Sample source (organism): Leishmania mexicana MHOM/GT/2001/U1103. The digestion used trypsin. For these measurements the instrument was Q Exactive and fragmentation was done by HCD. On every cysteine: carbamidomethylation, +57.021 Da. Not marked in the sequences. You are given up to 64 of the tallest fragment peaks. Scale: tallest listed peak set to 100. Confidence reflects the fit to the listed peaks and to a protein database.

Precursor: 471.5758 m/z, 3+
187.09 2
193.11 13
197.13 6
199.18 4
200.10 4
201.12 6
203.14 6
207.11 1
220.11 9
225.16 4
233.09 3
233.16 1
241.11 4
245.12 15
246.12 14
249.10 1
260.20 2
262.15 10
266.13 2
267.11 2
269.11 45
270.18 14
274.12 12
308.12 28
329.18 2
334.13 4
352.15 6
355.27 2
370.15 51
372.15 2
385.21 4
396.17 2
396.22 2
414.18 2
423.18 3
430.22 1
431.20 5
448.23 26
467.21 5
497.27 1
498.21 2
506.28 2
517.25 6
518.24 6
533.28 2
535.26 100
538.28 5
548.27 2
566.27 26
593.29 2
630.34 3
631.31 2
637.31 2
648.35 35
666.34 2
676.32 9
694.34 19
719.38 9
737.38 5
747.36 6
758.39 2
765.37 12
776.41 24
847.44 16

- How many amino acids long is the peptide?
  Residue count: 13.

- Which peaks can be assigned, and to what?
  197.13 internal PV | 200.10 internal AGA | 201.12 internal IS | 233.09 internal MT | 241.11 a2 | 245.12 y2-NH3 | 246.12 internal SW-CO | 262.15 y2 | 269.11 b2 | 274.12 internal SW | 329.18 internal GAIS | 352.15 b3-H2O | 370.15 b3 | 396.22 internal PVAGA | 430.22 y3-H2O | 431.20 y3-NH3 | 448.23 y3 | 467.21 b4 | 517.25 y4-H2O | 518.24 y4-NH3 | 535.26 y4 | 538.28 a5 | 548.27 b5-H2O | 566.27 b5 | 630.34 y5-H2O | 631.31 y5-NH3 | 637.31 b6 | 648.35 y5 | 666.34 a7 | 676.32 b7-H2O | 694.34 b7 | 719.38 y6 | 737.38 a8 | 747.36 b8-H2O | 758.39 y7-H2O | 765.37 b8 | 776.41 y7 | 847.44 y8

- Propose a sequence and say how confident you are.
  HMTPVAGAISWSR
Estimated confidence: confident, 99%

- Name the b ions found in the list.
  b2, b3, b4, b5, b6, b7 and b8.

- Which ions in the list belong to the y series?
  y2, y3, y4, y5, y6, y7 and y8.

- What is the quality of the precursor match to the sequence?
  theoretical_mz=471.5750; error=+1.8 ppm.

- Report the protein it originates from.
  Dynein heavy chain, cytoplasmic (LMXM_25_0980, E9AXH6), residues 649 to 661.